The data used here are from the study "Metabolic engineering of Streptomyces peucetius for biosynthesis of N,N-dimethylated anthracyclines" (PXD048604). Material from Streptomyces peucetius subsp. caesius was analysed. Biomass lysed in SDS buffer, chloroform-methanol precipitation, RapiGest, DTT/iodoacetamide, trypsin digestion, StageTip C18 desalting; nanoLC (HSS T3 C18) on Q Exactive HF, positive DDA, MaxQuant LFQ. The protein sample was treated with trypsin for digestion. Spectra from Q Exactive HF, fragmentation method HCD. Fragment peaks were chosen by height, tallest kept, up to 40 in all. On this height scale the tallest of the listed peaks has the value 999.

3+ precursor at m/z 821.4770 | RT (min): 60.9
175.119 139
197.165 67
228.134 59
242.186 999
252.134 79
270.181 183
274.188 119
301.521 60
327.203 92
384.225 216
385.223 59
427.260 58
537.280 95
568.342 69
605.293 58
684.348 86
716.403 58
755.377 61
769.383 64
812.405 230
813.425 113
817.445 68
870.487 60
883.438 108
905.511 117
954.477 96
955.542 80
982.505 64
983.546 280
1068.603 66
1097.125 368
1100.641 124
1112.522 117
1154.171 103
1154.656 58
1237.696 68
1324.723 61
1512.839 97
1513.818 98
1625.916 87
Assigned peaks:
  716.403 y7+
  817.445 y8+
  1100.641 y11+
  1237.696 y12+
  1324.723 y13+
  1512.839 y15+
  1625.916 y16+
  905.511 y18++
  983.546 y20++
  1068.603 y22++
  1097.125 y23++
  270.181 b2+
  327.203 b3+
  384.225 b4+
  242.186 a2+
  228.134 int. LGG
Leading candidate: [Carbamidomethyl]-VLGGLGVAIISTSHGLLTGQQAGKK, 65%
Observed mass: 2461.409 Da